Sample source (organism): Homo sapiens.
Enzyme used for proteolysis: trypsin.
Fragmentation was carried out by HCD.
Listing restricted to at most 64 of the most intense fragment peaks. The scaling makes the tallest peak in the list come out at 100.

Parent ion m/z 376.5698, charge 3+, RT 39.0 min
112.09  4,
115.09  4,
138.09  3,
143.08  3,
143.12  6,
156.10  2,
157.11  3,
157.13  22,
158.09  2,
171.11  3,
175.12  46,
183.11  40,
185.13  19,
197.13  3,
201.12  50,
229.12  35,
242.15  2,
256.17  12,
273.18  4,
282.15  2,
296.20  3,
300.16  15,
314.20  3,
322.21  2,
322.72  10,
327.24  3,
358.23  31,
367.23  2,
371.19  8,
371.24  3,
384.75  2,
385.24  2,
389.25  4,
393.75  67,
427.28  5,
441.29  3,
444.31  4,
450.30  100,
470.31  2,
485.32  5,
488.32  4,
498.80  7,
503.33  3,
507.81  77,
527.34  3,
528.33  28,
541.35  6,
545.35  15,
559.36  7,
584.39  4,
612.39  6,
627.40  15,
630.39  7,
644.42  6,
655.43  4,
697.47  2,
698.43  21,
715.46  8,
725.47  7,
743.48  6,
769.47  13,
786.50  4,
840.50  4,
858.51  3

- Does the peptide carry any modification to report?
  No modification to report.

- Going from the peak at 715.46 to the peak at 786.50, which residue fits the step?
  Difference 71.04, in line with alanine (A) (residue mass 71.04).

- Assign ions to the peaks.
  [(450.30, "y8^2+"), (507.81, "y9^2+"), (393.75, "y7^2+"), (201.12, "a2"), (175.12, "y1"), (229.12, "b2"), (358.23, "y6^2+"), (528.33, "y4-NH3"), (157.13, "LA-CO internal"), (698.43, "y6-NH3"), (185.13, "LA internal"), (627.40, "y5-NH3"), (300.16, "DLA internal"), (545.35, "y4"), (769.47, "y7-NH3"), (256.17, "LAA internal"), (322.72, "y5^2+"), (715.46, "y6"), (371.19, "DLAA internal"), (498.80, "y9-H2O^2+"), (143.12, "AV-CO internal"), (644.42, "y5"), (427.28, "y3-NH3"), (112.09, "imm(R-NH3)"), (786.50, "y7"), (273.18, "y4^2+"), (115.09, "AA-CO internal"), (444.31, "y3"), (143.08, "AA internal"), (441.29, "y8-H2O^2+"), (157.11, "y1-H2O"), (314.20, "y2-NH3"), (527.34, "y4-H2O"), (371.24, "TLR internal"), (171.11, "AV internal"), (470.31, "VTLR internal"), (158.09, "y1-NH3"), (384.75, "y7-H2O^2+"), (385.24, "y7-NH3^2+"), (242.15, "AAV internal")]

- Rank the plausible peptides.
    LDLAAVTLRR: 0.99